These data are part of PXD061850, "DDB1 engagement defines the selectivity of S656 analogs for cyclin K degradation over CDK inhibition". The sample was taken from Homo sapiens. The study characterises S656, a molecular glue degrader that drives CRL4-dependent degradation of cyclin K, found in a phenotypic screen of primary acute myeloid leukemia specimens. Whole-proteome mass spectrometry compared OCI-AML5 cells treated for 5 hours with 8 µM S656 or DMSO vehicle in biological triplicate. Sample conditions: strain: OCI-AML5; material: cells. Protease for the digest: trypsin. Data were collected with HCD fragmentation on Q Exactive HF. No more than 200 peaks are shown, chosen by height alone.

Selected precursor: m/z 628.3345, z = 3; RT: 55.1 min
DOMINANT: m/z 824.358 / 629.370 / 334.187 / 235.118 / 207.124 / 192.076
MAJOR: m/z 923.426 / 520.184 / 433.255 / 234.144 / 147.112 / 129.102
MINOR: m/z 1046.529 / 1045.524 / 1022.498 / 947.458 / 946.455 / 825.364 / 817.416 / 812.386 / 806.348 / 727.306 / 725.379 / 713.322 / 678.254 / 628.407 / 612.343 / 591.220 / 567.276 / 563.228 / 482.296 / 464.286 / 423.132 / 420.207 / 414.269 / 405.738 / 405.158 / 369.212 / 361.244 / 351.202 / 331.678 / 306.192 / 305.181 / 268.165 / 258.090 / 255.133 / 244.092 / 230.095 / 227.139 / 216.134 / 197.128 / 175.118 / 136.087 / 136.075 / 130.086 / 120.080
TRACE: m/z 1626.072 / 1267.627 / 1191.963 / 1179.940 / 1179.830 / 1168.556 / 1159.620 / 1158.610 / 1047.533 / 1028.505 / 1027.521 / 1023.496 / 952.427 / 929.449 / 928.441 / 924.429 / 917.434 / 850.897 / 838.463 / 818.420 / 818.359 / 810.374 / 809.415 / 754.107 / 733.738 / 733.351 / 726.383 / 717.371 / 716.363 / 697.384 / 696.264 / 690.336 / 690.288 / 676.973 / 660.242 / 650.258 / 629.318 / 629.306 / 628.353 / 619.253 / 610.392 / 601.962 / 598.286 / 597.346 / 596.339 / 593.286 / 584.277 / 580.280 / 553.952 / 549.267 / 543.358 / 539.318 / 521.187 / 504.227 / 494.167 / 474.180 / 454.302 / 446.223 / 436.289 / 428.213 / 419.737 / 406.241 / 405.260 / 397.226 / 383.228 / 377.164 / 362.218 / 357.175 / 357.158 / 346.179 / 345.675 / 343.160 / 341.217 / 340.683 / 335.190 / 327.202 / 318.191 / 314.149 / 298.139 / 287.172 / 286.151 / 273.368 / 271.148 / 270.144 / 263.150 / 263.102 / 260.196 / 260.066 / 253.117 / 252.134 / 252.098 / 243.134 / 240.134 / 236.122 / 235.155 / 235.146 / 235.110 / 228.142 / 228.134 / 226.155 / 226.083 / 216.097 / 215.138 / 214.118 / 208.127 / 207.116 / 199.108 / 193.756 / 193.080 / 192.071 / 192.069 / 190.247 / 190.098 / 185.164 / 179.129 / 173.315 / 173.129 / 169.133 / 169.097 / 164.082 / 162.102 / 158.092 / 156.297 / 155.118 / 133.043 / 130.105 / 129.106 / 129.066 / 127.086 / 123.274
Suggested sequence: [+26.0157]-IDKVNEIVETNRPDSK, 0.85 or none of these, 0.15
PTMs: an acetaldehyde adduct on the N-terminus
Monoisotopic mass: 1881.9796 Da
Precursor error: +1.1 ppm
Explained intensity: 18%
Backbone bonds with an ion: 12 of 15
Protein's organism: Homo sapiens
Precursor neutral mass: 1881.982 Da
Order not fixed by the main ion series: I1-D2, N11-R12, P13-D14
Peaks accounted for: 147.11 -> y1 +K; 234.14 -> y2 +S; 446.22 -> y4 +PD; 716.36 -> y6 +NR; 817.42 -> y7 +T; 946.46 -> y8 +E; 1045.52 -> y9 +V; 1158.61 -> y10 +I; 255.13 -> b2 +[+26.0157]-ID; 383.23 -> b3 +K; 482.30 -> b4 +V; 596.34 -> b5 +N; 725.38 -> b6 +E; 838.46 -> b7 +I; 419.74 -> b7(2+); 129.10 -> y1-18; 130.09 -> y1-17; 216.13 -> y2-18; 428.21 -> y4-18; 928.44 -> y8-18; 1027.52 -> y9-18; 1028.51 -> y9-17; 464.29 -> b4-18; 227.14 -> a2; 454.30 -> a4; 697.38 -> a6; 130.11 -> y1-18 13C; 228.14 -> a2 13C; 235.15 -> y2 13C; 717.37 -> y6 13C; 726.38 -> b6 13C; 818.42 -> y7 13C; 929.45 -> y8-18 13C; 947.46 -> y8 13C; 1046.53 -> y9 13C; 1047.53 -> y9 13C2; 1159.62 -> y10 13C